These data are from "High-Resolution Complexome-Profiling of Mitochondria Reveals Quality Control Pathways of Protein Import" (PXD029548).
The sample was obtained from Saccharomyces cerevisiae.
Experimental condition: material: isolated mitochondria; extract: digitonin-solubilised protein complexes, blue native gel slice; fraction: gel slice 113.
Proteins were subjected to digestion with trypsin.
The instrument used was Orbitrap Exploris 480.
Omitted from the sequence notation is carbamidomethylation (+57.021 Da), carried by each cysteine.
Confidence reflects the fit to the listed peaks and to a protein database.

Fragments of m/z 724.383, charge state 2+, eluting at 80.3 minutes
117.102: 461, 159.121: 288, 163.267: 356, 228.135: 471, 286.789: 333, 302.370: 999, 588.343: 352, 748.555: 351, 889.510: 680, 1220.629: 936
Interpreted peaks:
b(2)	228.135
y(5)	588.343
y(8)	889.510
y(11)	1220.629
Proposed peptide: VQEAMTSILNVSR - good
Modified residues: none; Chemical formula: C60H106N18O21S; Theoretical neutral mass: 1446.7501 Da; Intensity explained: 47%; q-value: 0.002